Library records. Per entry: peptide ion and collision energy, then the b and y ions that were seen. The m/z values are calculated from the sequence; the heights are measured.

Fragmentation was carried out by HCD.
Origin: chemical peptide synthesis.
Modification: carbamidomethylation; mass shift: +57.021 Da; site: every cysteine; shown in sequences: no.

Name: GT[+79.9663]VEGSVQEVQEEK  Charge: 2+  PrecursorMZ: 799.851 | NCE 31
1) m/z 1360.659 (I=30) [y12]
2) m/z 1261.591 (I=759) [y11]
3) m/z 1132.548 (I=999) [y10]
4) m/z 1075.527 (I=370) [y9]
5) m/z 988.495 (I=440) [y8]
6) m/z 889.426 (I=629) [y7]
7) m/z 761.368 (I=380) [y6]
8) m/z 632.325 (I=370) [y5]
9) m/z 533.257 (I=400) [y4]
10) m/z 405.198 (I=170) [y3]
11) m/z 338.111 (I=30) [b3]
12) m/z 276.155 (I=140) [y2]
13) m/z 239.043 (I=40) [b2]
14) m/z 147.113 (I=100) [y1]

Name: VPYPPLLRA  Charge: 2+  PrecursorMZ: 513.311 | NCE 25
1) m/z 926.546 (I=96) [y8]
2) m/z 829.493 (I=442) [y7]
3) m/z 666.430 (I=999) [y6]
4) m/z 569.377 (I=250) [y5]
5) m/z 463.777 (I=730) [y8 2+]
6) m/z 457.245 (I=38) [b4]
7) m/z 415.250 (I=211) [y7 2+]
8) m/z 360.192 (I=250) [b3]
9) m/z 333.719 (I=807) [y6 2+]
10) m/z 197.128 (I=288) [b2]

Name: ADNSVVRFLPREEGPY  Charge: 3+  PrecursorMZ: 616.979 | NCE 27
1) m/z 1107.547 (I=20) [y9]
2) m/z 1002.537 (I=30) [b9]
3) m/z 960.479 (I=10) [y8]
4) m/z 889.453 (I=470) [b8]
5) m/z 847.394 (I=679) [y7]
6) m/z 834.429 (I=10) [b15 2+]
7) m/z 831.934 (I=929) [y14 2+]
8) m/z 785.902 (I=999) [b14 2+]
9) m/z 774.912 (I=420) [y13 2+]
10) m/z 757.392 (I=90) [b13 2+]
11) m/z 742.384 (I=60) [b7]
12) m/z 731.396 (I=280) [y12 2+]
13) m/z 692.870 (I=90) [b12 2+]
14) m/z 681.862 (I=290) [y11 2+]
15) m/z 632.328 (I=60) [y10 2+]
16) m/z 501.772 (I=30) [b9 2+]
17) m/z 487.215 (I=10) [b5]
18) m/z 445.230 (I=50) [b8 2+]
19) m/z 424.201 (I=60) [y7 2+]
20) m/z 388.146 (I=40) [b4]
21) m/z 371.696 (I=50) [b7 2+]
22) m/z 336.155 (I=40) [y3]
23) m/z 301.114 (I=40) [b3]
24) m/z 279.134 (I=140) [y2]
25) m/z 187.071 (I=200) [b2]

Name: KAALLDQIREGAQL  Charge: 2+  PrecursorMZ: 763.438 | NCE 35
1) m/z 1397.775 (I=246) [y13]
2) m/z 1326.738 (I=376) [y12]
3) m/z 1266.716 (I=72) [b12]
4) m/z 1255.700 (I=333) [y11]
5) m/z 1142.616 (I=927) [y10]
6) m/z 1029.532 (I=999) [y9]
7) m/z 1009.615 (I=29) [b9]
8) m/z 914.505 (I=695) [y8]
9) m/z 853.514 (I=43) [b8]
10) m/z 786.447 (I=246) [y7]
11) m/z 740.430 (I=58) [b7]
12) m/z 697.891 (I=145) [b13 2+]
13) m/z 673.363 (I=333) [y6]
14) m/z 633.862 (I=72) [b12 2+]
15) m/z 612.372 (I=159) [b6]
16) m/z 598.343 (I=43) [b11 2+]
17) m/z 569.833 (I=14) [b10 2+]
18) m/z 517.262 (I=14) [y5]
19) m/z 505.311 (I=14) [b9 2+]
20) m/z 497.345 (I=203) [b5]
21) m/z 384.261 (I=507) [b4]
22) m/z 271.176 (I=362) [b3]
23) m/z 260.160 (I=72) [y2]
24) m/z 200.139 (I=261) [b2]
25) m/z 132.102 (I=43) [y1]

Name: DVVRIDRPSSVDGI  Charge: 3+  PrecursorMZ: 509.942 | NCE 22
1) m/z 698.863 (I=999) [b13 2+]
2) m/z 698.383 (I=50) [b6]
3) m/z 670.352 (I=470) [b12 2+]
4) m/z 657.362 (I=40) [y12 2+]
5) m/z 612.838 (I=270) [b11 2+]
6) m/z 563.304 (I=70) [b10 2+]
7) m/z 519.788 (I=20) [b9 2+]
8) m/z 427.746 (I=20) [b7 2+]
9) m/z 304.150 (I=30) [y3]
10) m/z 215.103 (I=20) [b2]
11) m/z 189.123 (I=100) [y2]
12) m/z 132.102 (I=100) [y1]

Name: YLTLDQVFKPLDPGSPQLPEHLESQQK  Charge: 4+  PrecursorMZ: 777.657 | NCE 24
1) m/z 1433.767 (I=28) [b12]
2) m/z 1138.089 (I=28) [y20 2+]
3) m/z 1108.604 (I=28) [b9]
4) m/z 1095.543 (I=111) [y9]
5) m/z 1064.555 (I=28) [y19 2+]
6) m/z 1000.508 (I=139) [y18 2+]
7) m/z 982.185 (I=83) [y26 3+]
8) m/z 980.509 (I=28) [b8]
9) m/z 951.981 (I=14) [y17 2+]
10) m/z 945.152 (I=999) [b25 3+]
11) m/z 944.491 (I=846) [y25 3+]
12) m/z 910.808 (I=180) [y24 3+]
13) m/z 895.439 (I=83) [y16 2+]
14) m/z 873.455 (I=361) [b23 3+]
15) m/z 873.113 (I=264) [y23 3+]
16) m/z 869.448 (I=14) [y7]
17) m/z 837.926 (I=555) [y15 2+]
18) m/z 834.771 (I=97) [y22 3+]
19) m/z 833.440 (I=42) [b7]
20) m/z 792.746 (I=97) [b21 3+]
21) m/z 792.085 (I=55) [y21 3+]
22) m/z 789.400 (I=28) [y14 2+]
23) m/z 759.062 (I=83) [y20 3+]
24) m/z 732.389 (I=28) [y6]
25) m/z 717.373 (I=208) [y12 2+]
26) m/z 710.039 (I=55) [y19 3+]
27) m/z 667.341 (I=83) [y18 3+]
28) m/z 606.313 (I=28) [b5]
29) m/z 604.817 (I=14) [y10 2+]
30) m/z 597.295 (I=14) [y16 3+]
31) m/z 548.275 (I=83) [y9 2+]
32) m/z 490.262 (I=28) [y4]
33) m/z 378.202 (I=139) [b3]
34) m/z 277.155 (I=319) [b2]